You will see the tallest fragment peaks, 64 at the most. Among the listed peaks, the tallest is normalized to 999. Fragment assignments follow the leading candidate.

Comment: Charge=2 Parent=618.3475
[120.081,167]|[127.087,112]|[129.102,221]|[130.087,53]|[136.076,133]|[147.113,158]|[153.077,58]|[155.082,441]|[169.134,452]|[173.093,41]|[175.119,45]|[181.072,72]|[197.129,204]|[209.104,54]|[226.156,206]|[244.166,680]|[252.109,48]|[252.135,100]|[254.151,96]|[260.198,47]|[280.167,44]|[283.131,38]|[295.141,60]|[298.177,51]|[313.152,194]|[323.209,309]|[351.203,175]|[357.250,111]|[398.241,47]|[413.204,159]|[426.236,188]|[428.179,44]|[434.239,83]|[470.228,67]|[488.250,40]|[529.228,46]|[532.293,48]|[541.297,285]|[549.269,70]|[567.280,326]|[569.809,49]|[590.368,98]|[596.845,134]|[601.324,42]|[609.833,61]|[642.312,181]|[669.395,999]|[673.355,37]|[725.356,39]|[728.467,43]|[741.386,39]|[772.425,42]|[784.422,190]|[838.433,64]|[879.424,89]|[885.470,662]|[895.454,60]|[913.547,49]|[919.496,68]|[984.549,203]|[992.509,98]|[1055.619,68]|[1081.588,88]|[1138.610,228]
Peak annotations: y1 +K at 147.113, y2 +L at 260.198, y7 at 728.467, y9 +NA at 913.547, y11 +AA at 1055.619, b1 +(carb)-H at 181.072, b2 +A at 252.109, b6²⁺ at 283.131, y1-H2O at 129.102, y1-NH3 at 130.087, a1 at 153.077, prec-NH3²⁺ at 609.833
Plausible peptides:
1. (carb)-HAANAGLLNALK, 0.40
2. another sequence or form, 0.60

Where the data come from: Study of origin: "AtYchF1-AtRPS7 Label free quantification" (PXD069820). The analysed material came from Arabidopsis thaliana. Recorded for this sample: material: whole seedlings; time: 11 days old. Protease used: trypsin. For these measurements the instrument was Orbitrap Fusion Lumos and fragmentation was done by HCD.